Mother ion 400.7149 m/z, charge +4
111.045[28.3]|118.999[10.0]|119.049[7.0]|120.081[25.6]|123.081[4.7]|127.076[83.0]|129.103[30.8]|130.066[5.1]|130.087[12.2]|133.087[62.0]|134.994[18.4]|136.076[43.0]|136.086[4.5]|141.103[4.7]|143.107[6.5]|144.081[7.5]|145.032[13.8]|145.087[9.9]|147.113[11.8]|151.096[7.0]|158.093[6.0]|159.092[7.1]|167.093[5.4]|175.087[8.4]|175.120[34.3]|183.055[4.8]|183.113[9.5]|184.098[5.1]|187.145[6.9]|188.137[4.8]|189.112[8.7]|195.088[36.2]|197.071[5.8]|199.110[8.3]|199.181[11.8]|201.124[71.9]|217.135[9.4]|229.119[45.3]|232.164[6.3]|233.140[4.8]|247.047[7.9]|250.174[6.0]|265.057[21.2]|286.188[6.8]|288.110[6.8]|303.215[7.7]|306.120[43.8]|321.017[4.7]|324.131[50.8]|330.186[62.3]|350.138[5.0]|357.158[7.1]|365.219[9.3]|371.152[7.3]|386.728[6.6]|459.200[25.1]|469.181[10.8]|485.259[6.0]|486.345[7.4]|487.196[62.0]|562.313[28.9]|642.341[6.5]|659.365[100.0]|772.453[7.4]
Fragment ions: y1 +R = 175.120, y2 +K = 303.215, y4 +GW[Oxidation] = 562.313, y5 +P = 659.365, y5^2 = 330.186, y6 +L = 772.453, y6^2 = 386.728, b2 +HG = 195.088, b3 +E = 324.131, b4 +Y = 487.196, y1-17 = 158.093, y2-17 = 286.188, y5-17 = 642.341, b3-18 = 306.120, b4-18 = 469.181, a2 = 167.093, a4 = 459.200, internal-LD-28 = 201.124, internal-LD = 229.119, internal-GEY = 350.138, internal-PGW[Oxidation] = 357.158, Y immonium = 136.076, W immonium = 159.092
Candidate: HGEYLDLLPGW[Oxidation]KR (confidence 70%)

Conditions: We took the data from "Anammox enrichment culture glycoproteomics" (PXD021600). Species listed for the study: Candidatus Kuenenia stuttgartensis and Candidatus Brocadia sapporoensis. Sample conditions: material: enrichment culture biomass. Protease used: trypsin. Precursors were fragmented using HCD; instrument: Q Exactive.